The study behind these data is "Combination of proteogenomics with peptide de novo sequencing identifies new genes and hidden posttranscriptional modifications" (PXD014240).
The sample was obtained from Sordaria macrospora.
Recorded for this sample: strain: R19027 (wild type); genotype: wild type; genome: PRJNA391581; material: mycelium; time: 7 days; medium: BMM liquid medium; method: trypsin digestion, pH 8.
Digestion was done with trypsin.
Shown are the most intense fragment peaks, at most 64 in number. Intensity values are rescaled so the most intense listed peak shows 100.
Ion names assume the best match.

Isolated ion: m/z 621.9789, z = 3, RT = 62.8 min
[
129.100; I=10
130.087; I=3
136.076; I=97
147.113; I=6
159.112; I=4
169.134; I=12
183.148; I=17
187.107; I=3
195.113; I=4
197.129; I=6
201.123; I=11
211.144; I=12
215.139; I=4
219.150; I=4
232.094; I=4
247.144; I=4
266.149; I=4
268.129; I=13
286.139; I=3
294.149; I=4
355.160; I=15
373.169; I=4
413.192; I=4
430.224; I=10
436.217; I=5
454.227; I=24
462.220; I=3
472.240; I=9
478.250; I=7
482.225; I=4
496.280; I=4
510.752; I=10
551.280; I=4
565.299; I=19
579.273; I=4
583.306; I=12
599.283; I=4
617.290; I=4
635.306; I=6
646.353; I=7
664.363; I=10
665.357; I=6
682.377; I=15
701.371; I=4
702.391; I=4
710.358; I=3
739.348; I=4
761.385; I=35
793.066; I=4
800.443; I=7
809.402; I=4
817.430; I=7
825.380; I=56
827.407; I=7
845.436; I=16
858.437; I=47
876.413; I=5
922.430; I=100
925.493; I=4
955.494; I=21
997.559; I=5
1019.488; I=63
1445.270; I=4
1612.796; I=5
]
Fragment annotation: y1-NH3 (130.087); immonium Y (136.076); y1 (147.113); internal SV-CO (159.112); a2 (183.148); internal SV (187.107); internal PP (195.113); b2 (211.144); internal PTS-H2O (268.129); internal PTS (286.139); y2 (294.149); internal PTSS (373.169); y7²⁺ (413.192); internal PTSSV (472.240); internal PPSAE (482.225); b5 (496.280); b6-H2O (565.299); internal PPPSAE (579.273); b6 (583.306); internal PTSSVY (635.306); b7-H2O (664.363); b7 (682.377); y7-CH4SO (761.385); y7 (825.380); y15²⁺ (827.407); b8 (845.436); y8-CH4SO (858.437); y8 (922.430); y9-CH4SO (955.494); y9 (1019.488)
Proposed peptides: {"PLPTSSVYPPPSAEFM[+15.9949]K": "99%"}
Modified residues: oxidation on M16 | Formula: C86H130N18O26S | Calculated mass: 1862.9124 Da | Explained intensity: 73% | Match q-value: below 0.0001 | From protein: Lincomycin-condensing protein lmbA (SMACR_04456, A0A8S8ZUP2) | Residues the ladder does not order: P1-L2, P3-S5, P11-F15